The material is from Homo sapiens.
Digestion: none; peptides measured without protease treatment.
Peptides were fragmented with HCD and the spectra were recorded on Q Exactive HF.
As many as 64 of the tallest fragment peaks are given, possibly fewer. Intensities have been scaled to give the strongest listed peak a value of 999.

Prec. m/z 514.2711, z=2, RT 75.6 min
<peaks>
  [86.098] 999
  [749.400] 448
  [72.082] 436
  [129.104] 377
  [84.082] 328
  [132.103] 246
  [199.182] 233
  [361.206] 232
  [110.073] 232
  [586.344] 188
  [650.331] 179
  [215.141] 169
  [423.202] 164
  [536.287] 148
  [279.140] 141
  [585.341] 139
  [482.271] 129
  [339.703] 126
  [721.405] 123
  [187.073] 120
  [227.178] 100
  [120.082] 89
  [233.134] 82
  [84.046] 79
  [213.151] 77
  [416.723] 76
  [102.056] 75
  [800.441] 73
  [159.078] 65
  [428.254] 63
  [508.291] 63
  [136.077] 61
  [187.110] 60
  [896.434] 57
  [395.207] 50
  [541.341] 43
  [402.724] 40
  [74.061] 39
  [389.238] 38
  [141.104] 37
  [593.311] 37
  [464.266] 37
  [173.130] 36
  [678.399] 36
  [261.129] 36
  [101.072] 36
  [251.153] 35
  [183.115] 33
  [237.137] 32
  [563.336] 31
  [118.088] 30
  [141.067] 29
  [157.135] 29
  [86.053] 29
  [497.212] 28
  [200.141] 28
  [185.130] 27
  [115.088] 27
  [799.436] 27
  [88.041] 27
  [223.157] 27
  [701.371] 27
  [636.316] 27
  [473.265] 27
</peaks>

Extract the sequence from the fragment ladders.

The precursor at m/z 514.2711 with charge 2+ has a neutral mass of 1026.528 Da.

Starting from a proton (1.007), the b series reads from the N-terminus:
b? 187.073: +186.066 = a gap consistent with W, or A + D, or E + G
b? 423.202: +236.129 = a gap consistent with H + V
b? 536.287: +113.085 = L/I
b? 593.311: +57.024 = G
b? 650.331: +57.020 = G
b? 749.400: +99.069 = V
b? 896.434: +147.034 = M(+15.99)
Subtract the last b ion from the whole peptide (MH+, less water): 113.09 = L/I

The steps fix <gap 186.066><gap 236.129>LGGVM(ox)L, where a mass stands for residues that they leave open. L = Leu or Ile.

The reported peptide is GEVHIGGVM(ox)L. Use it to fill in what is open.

GE weighs 186.064, for the gap of 186.066.
VH weighs 236.127, for the gap of 236.129.
The peptide's calculated mass is 1026.517 Da.

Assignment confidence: 0.99
Matched peaks:
72.082  Imm-V
84.046  Imm-E-H2O
86.098  Imm-L/I
102.056  Imm-E
110.073  Imm-H
132.103  y1
159.078  a2
187.073  b2
215.141  y2-CH4SO
223.157  int. HI-CO
237.137  int. VH
251.153  int. HI
261.129  y2-H2O
279.140  y2
395.207  a4
423.202  b4
428.254  y5-CH4SO
482.271  p-CH4SO(2+)
508.291  a5
536.287  b5
541.341  y6-CH4SO
593.311  b6
650.331  b7
678.399  y7-CH4SO
721.405  a8
749.400  b8
896.434  b9